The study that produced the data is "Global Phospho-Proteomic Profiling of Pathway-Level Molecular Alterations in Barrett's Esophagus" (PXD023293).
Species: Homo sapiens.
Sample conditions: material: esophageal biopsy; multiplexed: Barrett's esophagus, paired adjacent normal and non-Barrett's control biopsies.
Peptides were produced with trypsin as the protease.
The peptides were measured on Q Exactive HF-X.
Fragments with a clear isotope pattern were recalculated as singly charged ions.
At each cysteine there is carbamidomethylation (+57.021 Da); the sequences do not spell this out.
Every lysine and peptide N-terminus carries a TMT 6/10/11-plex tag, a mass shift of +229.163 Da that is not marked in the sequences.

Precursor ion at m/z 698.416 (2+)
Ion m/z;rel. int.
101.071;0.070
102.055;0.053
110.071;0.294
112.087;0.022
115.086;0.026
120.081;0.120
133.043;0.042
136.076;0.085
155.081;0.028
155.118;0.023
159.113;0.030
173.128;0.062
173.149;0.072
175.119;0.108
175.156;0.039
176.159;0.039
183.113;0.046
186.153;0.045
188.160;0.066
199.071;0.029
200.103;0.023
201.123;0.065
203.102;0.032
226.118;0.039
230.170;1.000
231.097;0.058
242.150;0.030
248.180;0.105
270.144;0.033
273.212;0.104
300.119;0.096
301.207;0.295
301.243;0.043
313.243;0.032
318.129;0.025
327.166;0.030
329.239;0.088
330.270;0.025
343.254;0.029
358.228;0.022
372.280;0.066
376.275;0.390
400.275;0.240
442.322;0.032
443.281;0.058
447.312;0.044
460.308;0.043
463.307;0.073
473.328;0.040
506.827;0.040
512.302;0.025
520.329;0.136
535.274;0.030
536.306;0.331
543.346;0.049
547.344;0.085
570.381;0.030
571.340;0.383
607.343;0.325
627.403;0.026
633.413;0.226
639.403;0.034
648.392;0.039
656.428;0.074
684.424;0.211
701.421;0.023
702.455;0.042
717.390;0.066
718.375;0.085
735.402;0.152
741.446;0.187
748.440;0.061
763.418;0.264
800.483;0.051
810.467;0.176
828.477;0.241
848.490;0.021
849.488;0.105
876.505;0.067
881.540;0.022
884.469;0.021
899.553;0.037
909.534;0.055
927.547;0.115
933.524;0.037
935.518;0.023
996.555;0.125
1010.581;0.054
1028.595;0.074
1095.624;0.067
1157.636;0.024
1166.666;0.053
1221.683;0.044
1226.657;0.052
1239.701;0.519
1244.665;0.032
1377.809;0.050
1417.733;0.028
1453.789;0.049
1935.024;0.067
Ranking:
  AVFTDLGSK (0.99)
Mods: only the fixed ones
Molecular formula: C58[13C]8H108N12[15N]2O18
Matched intensity: 36%
Bond coverage: 8 of 8
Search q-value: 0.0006
Protein match: Dedicator of cytokinesis protein 1 (DOCK1, Q14185)
Species: Homo sapiens
Neutral mass: 1394.817 Da
Order not fixed by the main ion series: none
Matched peaks:
230.170  whole tag
376.275  y1
301.207  b1
763.418  b5
400.275  b2
633.413  y4
520.329  y3
996.555  y7
120.081  immonium F
849.488  y6
273.212  a1
547.344  b3
463.307  y2
1095.624  y8
876.505  b6
372.280  a2
748.440  y5
648.392  b4
933.524  b7